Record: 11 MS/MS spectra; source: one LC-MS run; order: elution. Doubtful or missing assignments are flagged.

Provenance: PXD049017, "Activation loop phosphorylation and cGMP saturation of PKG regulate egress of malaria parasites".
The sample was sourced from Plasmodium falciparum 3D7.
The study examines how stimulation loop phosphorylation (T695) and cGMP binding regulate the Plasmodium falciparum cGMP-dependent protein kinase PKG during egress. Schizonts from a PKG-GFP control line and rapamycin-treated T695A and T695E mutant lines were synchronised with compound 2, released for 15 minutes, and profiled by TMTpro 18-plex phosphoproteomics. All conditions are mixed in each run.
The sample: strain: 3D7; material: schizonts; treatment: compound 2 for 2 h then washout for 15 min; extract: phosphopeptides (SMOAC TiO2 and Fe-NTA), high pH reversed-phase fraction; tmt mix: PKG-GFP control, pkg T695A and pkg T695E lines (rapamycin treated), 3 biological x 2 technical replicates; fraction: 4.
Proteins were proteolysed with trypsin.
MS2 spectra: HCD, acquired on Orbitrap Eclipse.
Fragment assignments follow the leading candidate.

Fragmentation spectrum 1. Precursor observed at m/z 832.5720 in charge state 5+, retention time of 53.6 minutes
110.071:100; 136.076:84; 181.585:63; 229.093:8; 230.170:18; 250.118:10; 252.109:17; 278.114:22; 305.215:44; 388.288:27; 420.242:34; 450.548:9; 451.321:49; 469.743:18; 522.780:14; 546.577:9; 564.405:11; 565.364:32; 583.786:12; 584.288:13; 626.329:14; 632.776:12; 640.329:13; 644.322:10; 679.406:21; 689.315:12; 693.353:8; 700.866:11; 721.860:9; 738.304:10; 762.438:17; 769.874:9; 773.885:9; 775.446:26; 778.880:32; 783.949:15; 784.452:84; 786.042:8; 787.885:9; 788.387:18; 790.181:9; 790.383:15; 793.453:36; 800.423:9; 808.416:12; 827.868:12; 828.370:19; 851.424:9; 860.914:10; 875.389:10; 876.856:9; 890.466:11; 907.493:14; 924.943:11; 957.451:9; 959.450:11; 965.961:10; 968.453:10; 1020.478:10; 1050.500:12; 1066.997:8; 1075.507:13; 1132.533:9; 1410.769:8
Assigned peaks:
y1 +K[TMTpro]: 451.321
y2 +N: 565.364
y3 +N: 679.406
y4 +N: 793.453
y5 +N: 907.493
y6^2 +H: 522.780
y8^2 +NE: 644.322
y9^2 +I: 700.866
b1 +[TMTpro]-D: 420.242
b9^2: 738.304
b11^2 +YN: 876.856
y5-NH3: 890.466
y10-NH3^2: 773.885
b8-H3PO4^2: 632.776
b9-H3PO4^2: 689.315
b11-H3PO4^2: 827.868
immonium H: 110.071
immonium Y: 136.076
tag ion: 305.215
b11-H3PO4^2+i: 828.370
First choice: [TMTpro]-DSS[Phospho]RHS[Phospho]NNIYNYQSVDNHYINEHNNNNK[TMTpro]
Reliability: very low, 35%
Other contenders: [TMTpro]-DS[Phospho]SRHS[Phospho]NNIYNYQSVDNHYINEHNNNNK[TMTpro] (very low, 35%); [TMTpro]-DS[Phospho]S[Phospho]RHSNNIYNYQSVDNHYINEHNNNNK[TMTpro] (very low, 15%)
Taxon: Plasmodium falciparum

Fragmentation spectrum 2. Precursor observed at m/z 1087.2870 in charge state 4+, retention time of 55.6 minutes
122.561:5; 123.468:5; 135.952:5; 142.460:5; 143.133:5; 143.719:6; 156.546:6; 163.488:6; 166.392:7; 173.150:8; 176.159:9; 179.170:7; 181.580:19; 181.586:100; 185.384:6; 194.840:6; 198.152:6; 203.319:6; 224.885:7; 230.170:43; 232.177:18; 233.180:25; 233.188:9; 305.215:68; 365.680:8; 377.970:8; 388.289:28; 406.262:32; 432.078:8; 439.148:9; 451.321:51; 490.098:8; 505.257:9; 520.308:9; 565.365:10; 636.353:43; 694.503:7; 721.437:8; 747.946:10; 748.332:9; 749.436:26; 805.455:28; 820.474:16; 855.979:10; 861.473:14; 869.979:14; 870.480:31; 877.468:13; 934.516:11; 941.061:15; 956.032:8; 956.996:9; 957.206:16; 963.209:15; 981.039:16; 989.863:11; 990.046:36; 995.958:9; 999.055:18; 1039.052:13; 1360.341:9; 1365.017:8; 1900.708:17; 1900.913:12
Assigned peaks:
y1 +K[TMTpro]: 451.321
y2 +N: 565.365
b1 +[TMTpro]-T: 406.262
b3 +TE: 636.353
b4 +L: 749.436
b5 +A: 820.474
b6 +N: 934.516
b8^2 +K[TMTpro]Q: 747.946
b9^2 +D: 805.455
b10^2 +E: 869.979
y5-H3PO4: 877.468
y12-H3PO4^2: 956.996
a4: 721.437
tag ion: 305.215
First choice: [TMTpro]-TTELANK[TMTpro]QDEPQEENGNEDTSK[TMTpro]S[Phospho]NENK[TMTpro]
Reliability: medium, 75%
Other contenders: [TMTpro]-TTELANK[TMTpro]QDEPQEENGNEDTS[Phospho]K[TMTpro]SNENK[TMTpro] (very low, 5%)
Taxon: Plasmodium falciparum

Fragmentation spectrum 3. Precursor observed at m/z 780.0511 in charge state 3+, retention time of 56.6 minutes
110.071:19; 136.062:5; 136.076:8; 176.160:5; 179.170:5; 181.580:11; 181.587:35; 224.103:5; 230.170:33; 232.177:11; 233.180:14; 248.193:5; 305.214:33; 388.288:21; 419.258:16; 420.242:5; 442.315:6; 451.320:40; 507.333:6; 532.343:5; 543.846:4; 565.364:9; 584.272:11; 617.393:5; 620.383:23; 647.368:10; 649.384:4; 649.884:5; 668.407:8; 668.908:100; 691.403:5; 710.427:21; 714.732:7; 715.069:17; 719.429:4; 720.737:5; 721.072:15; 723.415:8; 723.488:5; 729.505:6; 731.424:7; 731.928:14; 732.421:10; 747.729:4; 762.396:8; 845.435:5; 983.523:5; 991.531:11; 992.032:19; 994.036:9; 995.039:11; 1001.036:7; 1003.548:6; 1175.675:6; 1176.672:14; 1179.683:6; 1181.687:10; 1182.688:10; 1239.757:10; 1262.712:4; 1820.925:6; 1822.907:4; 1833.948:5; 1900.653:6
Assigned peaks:
y1 +K[TMTpro]: 451.320
y2^2 +K[TMTpro]: 442.315
b1 +[TMTpro]-N: 419.258
b2 +I: 532.343
b3 +D: 647.368
b4 +D: 762.396
y6-H3PO4^2: 649.384
b5-H3PO4: 845.435
tag ion: 305.214
y6-H3PO4^2+i: 649.884
First choice: [TMTpro]-NIDDT[Phospho]ETS[Phospho]DK[TMTpro]K[TMTpro]
Reliability: low, 45%
Other contenders: [TMTpro]-NIDDT[Phospho]ET[Phospho]SDK[TMTpro]K[TMTpro] (low, 40%)
Taxon: Plasmodium falciparum

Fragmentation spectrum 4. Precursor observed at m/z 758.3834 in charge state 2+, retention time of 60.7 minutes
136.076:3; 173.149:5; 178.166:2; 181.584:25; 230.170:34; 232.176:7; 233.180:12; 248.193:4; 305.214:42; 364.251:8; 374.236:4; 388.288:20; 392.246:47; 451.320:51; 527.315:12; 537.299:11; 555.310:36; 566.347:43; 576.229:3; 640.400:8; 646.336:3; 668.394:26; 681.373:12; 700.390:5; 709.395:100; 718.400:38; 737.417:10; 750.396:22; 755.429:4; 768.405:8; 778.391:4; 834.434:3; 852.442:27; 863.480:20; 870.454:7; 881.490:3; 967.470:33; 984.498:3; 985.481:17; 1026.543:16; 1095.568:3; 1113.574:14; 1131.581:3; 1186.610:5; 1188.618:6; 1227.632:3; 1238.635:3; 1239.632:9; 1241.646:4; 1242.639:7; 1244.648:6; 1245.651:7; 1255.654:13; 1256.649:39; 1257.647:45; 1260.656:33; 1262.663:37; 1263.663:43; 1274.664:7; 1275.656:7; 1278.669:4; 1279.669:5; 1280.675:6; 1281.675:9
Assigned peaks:
y1 +K[TMTpro]: 451.320
y2 +D: 566.347
y3 +D: 681.373
b1 +[TMTpro]-S: 392.246
b2 +Y: 555.310
b3 +I: 668.394
y4-H3PO4: 750.396
y5-H3PO4: 863.480
y6-H3PO4: 1026.543
b2-H2O: 537.299
b4-H3PO4: 737.417
b5-H3PO4: 852.442
b6-H3PO4: 967.470
a1: 364.251
a2: 527.315
a3: 640.400
p-H3PO4^2: 709.395
immonium Y: 136.076
tag ion: 305.214
First choice: [TMTpro]-SYIS[Phospho]DDK[TMTpro]
Reliability: high, 99%
Elemental formula: C51[13C]14H105N10[15N]4O24P
Explained intensity: 50%
Taxon: Plasmodium falciparum

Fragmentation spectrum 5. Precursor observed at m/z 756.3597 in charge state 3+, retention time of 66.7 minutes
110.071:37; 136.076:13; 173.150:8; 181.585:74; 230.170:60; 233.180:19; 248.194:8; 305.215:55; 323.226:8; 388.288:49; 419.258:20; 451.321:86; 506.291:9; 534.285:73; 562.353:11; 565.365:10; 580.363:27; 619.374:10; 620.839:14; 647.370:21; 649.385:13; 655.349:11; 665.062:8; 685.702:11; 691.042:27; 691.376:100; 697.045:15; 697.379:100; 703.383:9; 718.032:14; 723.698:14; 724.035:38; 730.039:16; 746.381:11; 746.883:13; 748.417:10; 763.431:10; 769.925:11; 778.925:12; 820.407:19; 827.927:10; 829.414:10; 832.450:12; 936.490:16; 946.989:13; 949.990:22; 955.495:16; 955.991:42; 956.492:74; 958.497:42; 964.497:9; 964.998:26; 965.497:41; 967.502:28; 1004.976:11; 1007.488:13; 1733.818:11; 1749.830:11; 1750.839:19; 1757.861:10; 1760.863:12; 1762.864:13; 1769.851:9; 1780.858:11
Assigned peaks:
y1 +K[TMTpro]: 451.321
y2 +E: 580.363
b1 +[TMTpro]-N: 419.258
b2 +D: 534.285
b3 +I: 647.370
b4 +T: 748.417
b6 +TS: 936.490
y2-H2O: 562.353
y3-H3PO4: 649.385
y4-H3PO4: 763.431
y12-H3PO4: 1750.839
a2: 506.291
a3: 619.374
p-H3PO4^3: 723.698
tag ion: 305.215
First choice: [TMTpro]-NDITTSFRS[Phospho]NS[Phospho]EK[TMTpro]
Reliability: low, 45%
Other contenders: [TMTpro]-NDITT[Phospho]SFRSNS[Phospho]EK[TMTpro] (low, 40%)
Taxon: Plasmodium falciparum

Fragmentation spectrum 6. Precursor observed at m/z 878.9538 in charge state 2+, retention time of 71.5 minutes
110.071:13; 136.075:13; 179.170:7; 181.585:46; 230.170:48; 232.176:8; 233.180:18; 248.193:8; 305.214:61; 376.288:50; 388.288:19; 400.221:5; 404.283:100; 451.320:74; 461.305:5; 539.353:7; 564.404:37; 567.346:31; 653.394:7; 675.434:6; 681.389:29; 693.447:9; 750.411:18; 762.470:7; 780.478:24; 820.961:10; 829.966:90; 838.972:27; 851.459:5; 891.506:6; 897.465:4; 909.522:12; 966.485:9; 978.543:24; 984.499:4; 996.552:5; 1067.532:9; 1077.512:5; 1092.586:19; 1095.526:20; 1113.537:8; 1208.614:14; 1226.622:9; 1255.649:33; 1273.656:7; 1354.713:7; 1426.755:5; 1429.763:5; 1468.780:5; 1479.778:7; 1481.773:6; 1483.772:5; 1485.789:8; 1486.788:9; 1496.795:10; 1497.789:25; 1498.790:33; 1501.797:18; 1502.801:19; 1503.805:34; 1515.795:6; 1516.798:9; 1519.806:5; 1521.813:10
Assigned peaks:
y1 +K[TMTpro]: 451.320
y2 +L: 564.404
y3 +E: 693.447
y4 +S: 780.478
y5 +E: 909.522
b1 +[TMTpro]-V: 404.283
b2 +Y: 567.346
b3 +N: 681.389
y3-H2O: 675.434
y4-H2O: 762.470
y5-H2O: 891.506
y6-H3PO4: 978.543
y7-H3PO4: 1092.586
y8-H3PO4: 1255.649
b4-H3PO4: 750.411
b6-H3PO4: 966.485
b7-H3PO4: 1095.526
b8-H3PO4: 1208.614
a1: 376.288
a2: 539.353
a3: 653.394
p-H3PO4^2: 829.966
immonium Y: 136.075
tag ion: 305.214
First choice: [TMTpro]-VYNS[Phospho]ESELK[TMTpro]
Reliability: fairly high, 90%
Other contenders: [TMTpro]-VYNSES[Phospho]ELK[TMTpro] (very low, 5%)
Elemental formula: C62[13C]14H124N13[15N]4O27P
Explained intensity: 58%
Taxon: Plasmodium falciparum

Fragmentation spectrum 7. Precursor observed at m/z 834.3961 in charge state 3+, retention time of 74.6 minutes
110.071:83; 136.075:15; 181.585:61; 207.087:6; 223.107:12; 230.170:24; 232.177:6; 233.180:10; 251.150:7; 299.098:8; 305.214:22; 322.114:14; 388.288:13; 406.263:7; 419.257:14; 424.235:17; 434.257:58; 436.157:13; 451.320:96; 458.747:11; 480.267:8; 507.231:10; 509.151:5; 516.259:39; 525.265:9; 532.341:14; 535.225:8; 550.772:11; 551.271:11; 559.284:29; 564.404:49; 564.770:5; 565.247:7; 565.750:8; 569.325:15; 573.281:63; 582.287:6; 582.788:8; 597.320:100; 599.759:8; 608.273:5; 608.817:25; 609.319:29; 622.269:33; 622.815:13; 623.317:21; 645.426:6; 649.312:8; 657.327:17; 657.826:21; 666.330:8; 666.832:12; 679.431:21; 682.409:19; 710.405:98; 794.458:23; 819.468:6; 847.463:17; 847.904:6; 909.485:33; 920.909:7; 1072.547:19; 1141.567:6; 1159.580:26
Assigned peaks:
y1 +K[TMTpro]: 451.320
y2 +I: 564.404
y3 +D: 679.431
y4 +D: 794.458
y5 +D: 909.485
y6 +Y: 1072.547
y7 +S: 1159.580
b1 +[TMTpro]-E: 434.257
b2 +Y: 597.320
b3 +I: 710.405
b4 +H: 847.463
b4^2: 424.235
b6^2 +S[Phospho]D: 565.247
b7^2 +N: 622.269
y7-H2O: 1141.567
b5-H3PO4^2: 458.747
b6-H3PO4^2: 516.259
b7-H3PO4^2: 573.281
b8-H3PO4^2: 622.815
b9-H3PO4^2: 666.330
a1: 406.263
a2: 569.325
a3: 682.409
a4: 819.468
int. IH: 251.150
int. YDDD: 509.151
immonium H: 110.071
immonium Y: 136.075
tag ion: 305.214
b6^2+i: 565.750
b9-H3PO4^2+i: 666.832
First choice: [TMTpro]-EYIHS[Phospho]DNVSYDDDIK[TMTpro]
Reliability: high, 99%
Elemental formula: C94[13C]14H164N21[15N]4O40P
Explained intensity: 67%
Taxon: Plasmodium falciparum

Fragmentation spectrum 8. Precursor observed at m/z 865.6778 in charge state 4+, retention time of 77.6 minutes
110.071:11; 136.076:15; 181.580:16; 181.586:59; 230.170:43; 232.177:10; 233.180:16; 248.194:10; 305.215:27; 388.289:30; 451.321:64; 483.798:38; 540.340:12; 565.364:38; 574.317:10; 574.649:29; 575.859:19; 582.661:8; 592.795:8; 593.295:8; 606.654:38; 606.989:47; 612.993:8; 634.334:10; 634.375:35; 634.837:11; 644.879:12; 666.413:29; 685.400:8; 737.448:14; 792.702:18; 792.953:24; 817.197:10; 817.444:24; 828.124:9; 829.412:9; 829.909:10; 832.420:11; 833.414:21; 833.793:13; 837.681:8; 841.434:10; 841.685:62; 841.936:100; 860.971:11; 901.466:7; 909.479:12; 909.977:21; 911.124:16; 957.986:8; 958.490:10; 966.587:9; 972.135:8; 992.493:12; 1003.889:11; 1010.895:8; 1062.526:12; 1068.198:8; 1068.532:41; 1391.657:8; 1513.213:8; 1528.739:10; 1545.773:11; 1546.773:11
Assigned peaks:
y1 +K[TMTpro]: 451.321
y2 +N: 565.364
y3 +T: 666.413
y4 +A: 737.448
b3 +[TMTpro]-TID: 634.375
b8^2: 634.334
b12^2: 860.971
b12^3: 574.317
b5-H2O: 817.444
b13-NH3^2: 909.479
immonium Y: 136.076
tag ion: 305.215
b8^2+i: 634.837
b13-NH3^2+i: 909.977
First choice: [TMTpro]-TIDSNFERIPSRNNVSTY[Phospho]DEATNK[TMTpro]
Reliability: low, 40%
Other contenders: [TMTpro]-TIDSNFERIPSRNNVS[Phospho]TYDEATNK[TMTpro] (very low, 25%); [TMTpro]-TIDSNFERIPSRNNVST[Phospho]YDEATNK[TMTpro] (very low, 10%); [TMTpro]-TIDS[Phospho]NFERIPSRNNVSTYDEATNK[TMTpro] (very low, 5%)
Taxon: Plasmodium falciparum

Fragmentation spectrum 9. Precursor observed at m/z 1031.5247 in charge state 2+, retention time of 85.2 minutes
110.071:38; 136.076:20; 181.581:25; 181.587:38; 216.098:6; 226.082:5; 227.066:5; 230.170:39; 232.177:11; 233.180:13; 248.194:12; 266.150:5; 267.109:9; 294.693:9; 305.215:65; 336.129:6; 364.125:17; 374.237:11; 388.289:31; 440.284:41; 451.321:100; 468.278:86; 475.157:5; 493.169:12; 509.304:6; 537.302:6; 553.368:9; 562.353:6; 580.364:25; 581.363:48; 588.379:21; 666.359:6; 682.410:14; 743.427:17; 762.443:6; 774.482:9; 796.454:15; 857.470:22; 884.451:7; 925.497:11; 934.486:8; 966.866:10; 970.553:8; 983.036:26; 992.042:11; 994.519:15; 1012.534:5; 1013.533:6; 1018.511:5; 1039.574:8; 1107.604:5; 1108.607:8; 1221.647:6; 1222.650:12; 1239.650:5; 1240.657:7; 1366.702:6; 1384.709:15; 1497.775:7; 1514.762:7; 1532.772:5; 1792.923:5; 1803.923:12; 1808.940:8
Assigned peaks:
y1 +K[TMTpro]: 451.321
y2 +E: 580.364
y3 +Y: 743.427
y4 +N: 857.470
y5 +I: 970.553
b1 +[TMTpro]-Y: 468.278
b2 +I: 581.363
b3 +T: 682.410
b4 +N: 796.454
b5 +E: 925.497
y2-H2O: 562.353
y6-H3PO4: 1039.574
b6-H3PO4: 994.519
b7-H3PO4: 1107.604
b8-H3PO4: 1221.647
b9-H3PO4: 1384.709
a1: 440.284
a2: 553.368
int. TN: 216.098
immonium Y: 136.076
tag ion: 305.215
First choice: [TMTpro]-YITNES[Phospho]INYEK[TMTpro]
Reliability: high, 99%
Elemental formula: C77[13C]14H143N16[15N]4O31P
Explained intensity: 52%
Taxon: Plasmodium falciparum

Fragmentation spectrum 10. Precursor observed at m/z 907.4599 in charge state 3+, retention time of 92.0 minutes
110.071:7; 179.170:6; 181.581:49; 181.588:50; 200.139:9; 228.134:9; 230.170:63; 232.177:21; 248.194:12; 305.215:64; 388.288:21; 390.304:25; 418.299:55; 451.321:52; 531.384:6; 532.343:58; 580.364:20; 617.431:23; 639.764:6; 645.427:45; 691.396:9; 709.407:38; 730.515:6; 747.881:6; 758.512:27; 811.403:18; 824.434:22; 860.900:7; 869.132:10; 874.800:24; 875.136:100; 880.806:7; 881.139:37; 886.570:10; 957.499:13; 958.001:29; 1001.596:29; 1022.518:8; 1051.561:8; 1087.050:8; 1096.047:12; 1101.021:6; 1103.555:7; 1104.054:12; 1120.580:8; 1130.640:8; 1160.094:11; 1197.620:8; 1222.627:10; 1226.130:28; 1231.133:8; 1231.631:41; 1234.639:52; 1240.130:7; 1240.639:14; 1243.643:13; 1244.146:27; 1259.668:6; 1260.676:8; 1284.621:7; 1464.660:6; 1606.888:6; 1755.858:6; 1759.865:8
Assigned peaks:
y1 +K[TMTpro]: 451.321
y2 +E: 580.364
y3 +E: 709.407
y4 +D: 824.434
y6 +NI: 1051.561
b1 +[TMTpro]-L: 418.299
b2 +N: 532.343
b3 +I: 645.427
b4 +L: 758.512
b5 +Q: 886.570
b6 +D: 1001.596
b7 +E: 1130.640
y3-H2O: 691.396
y7-H3PO4: 1120.580
y11-H3PO4^2: 811.403
b14-H3PO4^2: 957.499
a1: 390.304
a3: 617.431
a4: 730.515
p-H3PO4^3: 874.800
tag ion: 305.215
b14-H3PO4^2+i: 958.001
First choice: [TMTpro]-LNILQDEESRS[Phospho]NIDEEK[TMTpro]
Reliability: medium, 80%
Other contenders: [TMTpro]-LNILQDEES[Phospho]RSNIDEEK[TMTpro] (very low, 20%)
Taxon: Plasmodium falciparum

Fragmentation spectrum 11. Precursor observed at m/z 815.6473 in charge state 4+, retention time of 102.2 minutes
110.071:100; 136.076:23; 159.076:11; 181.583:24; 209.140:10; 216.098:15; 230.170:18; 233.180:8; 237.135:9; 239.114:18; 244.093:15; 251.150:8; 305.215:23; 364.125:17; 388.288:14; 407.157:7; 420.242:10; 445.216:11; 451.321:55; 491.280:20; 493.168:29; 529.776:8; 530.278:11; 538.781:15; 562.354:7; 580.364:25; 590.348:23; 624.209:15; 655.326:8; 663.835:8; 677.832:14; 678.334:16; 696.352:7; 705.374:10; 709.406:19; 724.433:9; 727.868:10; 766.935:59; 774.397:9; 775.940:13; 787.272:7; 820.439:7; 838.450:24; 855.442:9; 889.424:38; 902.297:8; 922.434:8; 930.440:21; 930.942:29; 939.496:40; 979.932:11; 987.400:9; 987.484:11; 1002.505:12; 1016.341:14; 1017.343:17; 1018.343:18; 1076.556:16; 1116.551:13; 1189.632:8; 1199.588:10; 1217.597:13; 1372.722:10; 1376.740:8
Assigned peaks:
y1 +K[TMTpro]: 451.321
y2 +E: 580.364
y3 +E: 709.406
y4 +E: 838.450
y5 +T: 939.496
y6 +H: 1076.556
y6^2: 538.781
y7 +I: 1189.632
b2 +[TMTpro]-GE: 491.280
b3 +V: 590.348
b4 +D: 705.374
b6 +S[Phospho]D: 987.400
y4-H2O: 820.439
y6-H2O^2: 529.776
b5-H3PO4: 774.397
b6-H3PO4: 889.424
b7-H3PO4: 1002.505
b8-H3PO4: 1116.551
b9-H3PO4: 1217.597
b10-H3PO4^2: 677.832
b14-H3PO4^2: 930.440
a3: 562.354
int. HV-CO: 209.140
int. NT: 216.098
int. HV: 237.135
int. TH: 239.114
int. NE: 244.093
int. IH: 251.150
int. YNE: 407.157
immonium H: 110.071
immonium Y: 136.076
tag ion: 305.215
b10-H3PO4^2+i: 678.334
b14-H3PO4^2+i: 930.942
First choice: [TMTpro]-GEVDS[Phospho]DINTHVYNEIIHTEEEK[TMTpro]
Reliability: high, 99%
Elemental formula: C125[13C]14H218N31[15N]4O52P
Explained intensity: 62%
Taxon: Plasmodium falciparum